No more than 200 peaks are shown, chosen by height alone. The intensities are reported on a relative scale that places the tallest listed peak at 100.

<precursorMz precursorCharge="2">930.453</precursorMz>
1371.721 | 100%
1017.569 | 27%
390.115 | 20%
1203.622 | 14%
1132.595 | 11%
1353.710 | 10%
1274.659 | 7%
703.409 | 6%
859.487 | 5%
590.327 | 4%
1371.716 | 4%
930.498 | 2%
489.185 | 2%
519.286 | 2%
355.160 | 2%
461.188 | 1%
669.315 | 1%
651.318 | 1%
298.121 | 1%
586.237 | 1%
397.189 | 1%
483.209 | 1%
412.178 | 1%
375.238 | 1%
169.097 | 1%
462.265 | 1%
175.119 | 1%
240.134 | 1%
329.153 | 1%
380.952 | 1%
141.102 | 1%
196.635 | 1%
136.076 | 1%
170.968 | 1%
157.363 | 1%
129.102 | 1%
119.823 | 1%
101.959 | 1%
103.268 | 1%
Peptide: C[+39.9949]VM[+15.9949]VPAADGTGVLAGSSIR
Estimated confidence: 75%
Measured neutral mass: 1858.891 Da
What each peak is:
175.119  y1
375.238  y3
462.265  y4
519.286  y5
590.327  y6
703.409  y7
859.487  y9
1017.569  y11
1132.595  y12
1203.622  y13
1274.659  y14
1371.721  y15
390.115  b3
489.185  b4
586.237  b5
1353.710  y15-H2O
461.188  a4
141.102  PA-CO internal
169.097  PA internal
240.134  PAA internal
355.160  PAAD internal

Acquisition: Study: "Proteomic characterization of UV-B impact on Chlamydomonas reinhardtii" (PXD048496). Taxonomy: Chlamydomonas reinhardtii. The sample: material: cells, membrane-enriched pellet; treatment: UV-B; time: 16 h; medium: High Salt Medium. Protease used: trypsin. Measured on Q Exactive HF.